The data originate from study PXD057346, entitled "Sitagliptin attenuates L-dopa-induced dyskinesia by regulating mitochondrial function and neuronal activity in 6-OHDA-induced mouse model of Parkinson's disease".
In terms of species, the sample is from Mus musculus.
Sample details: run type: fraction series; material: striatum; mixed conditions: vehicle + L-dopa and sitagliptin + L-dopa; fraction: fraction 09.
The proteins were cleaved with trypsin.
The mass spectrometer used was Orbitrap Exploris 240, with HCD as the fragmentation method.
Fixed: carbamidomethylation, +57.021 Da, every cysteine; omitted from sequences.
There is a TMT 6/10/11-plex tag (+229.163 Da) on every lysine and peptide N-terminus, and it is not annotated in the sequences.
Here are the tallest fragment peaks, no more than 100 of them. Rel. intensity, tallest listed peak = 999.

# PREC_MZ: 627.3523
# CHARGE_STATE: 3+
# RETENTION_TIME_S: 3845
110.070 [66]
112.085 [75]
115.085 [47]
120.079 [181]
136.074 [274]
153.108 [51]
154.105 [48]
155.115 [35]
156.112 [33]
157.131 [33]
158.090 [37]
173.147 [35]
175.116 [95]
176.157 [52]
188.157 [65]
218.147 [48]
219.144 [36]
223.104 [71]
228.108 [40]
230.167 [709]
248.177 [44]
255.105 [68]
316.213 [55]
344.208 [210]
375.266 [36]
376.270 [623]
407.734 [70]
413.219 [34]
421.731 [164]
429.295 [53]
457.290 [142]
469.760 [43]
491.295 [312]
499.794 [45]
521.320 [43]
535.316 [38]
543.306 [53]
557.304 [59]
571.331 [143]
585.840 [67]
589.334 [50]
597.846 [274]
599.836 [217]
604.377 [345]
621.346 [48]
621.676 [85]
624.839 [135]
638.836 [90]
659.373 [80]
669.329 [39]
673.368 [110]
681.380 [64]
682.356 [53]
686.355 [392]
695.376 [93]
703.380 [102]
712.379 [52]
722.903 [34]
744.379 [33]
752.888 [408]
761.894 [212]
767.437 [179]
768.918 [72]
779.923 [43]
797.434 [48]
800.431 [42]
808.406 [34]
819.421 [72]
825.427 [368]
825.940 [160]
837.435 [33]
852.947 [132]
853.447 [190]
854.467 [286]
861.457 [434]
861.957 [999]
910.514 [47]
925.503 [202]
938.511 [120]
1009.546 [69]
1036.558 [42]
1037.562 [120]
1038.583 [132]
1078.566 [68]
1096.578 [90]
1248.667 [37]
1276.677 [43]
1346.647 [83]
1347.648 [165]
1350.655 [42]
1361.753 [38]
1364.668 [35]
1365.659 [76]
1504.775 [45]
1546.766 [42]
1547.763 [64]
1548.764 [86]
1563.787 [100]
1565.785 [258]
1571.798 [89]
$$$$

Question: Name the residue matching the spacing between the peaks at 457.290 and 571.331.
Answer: Taking the difference yields 114.041, in agreement with asparagine (N), residue mass 114.043.

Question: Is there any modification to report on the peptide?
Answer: Modifications to report: none.

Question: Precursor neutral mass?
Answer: A neutral mass of 1879.035 Da follows from (m/z − 1.00728) × 3.

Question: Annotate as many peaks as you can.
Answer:
ion	m/z
y1	376.270
y2	491.295
y3	604.377
y4	767.437
y5	854.467
y6	925.503
y7	1038.583
y8^2	597.846
y10^2	712.379
y11^2	768.918
b1	344.208
b2	457.290
b3	571.331
b4	686.355
b5^2	421.731
b8^2	557.304
b9^2	638.836
b10^2	695.376
b11	1504.775
b11^2	752.888
y5-17	837.435
y8-17^2	589.334
y10-18^2	703.380
b4-17	669.329
b5-17	825.427
b5-17^2	413.219
b6-17	938.511
b6-17^2	469.760
b7-17	1009.546
b8-17	1096.578
b11-17^2	744.379
a1	316.213
a2	429.295
precursor-18^3	621.346
precursor-17^3	621.676
imm(R-17)	112.085
imm(Y)	136.074
intact tag	230.167

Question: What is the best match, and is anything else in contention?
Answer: NLNDRLASYLDK, 99%

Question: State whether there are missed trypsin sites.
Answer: Cleavage did not occur after R5; the total is 1.

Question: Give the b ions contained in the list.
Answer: b1, b2, b3, b4, b5, b8, b9, b10 and b11.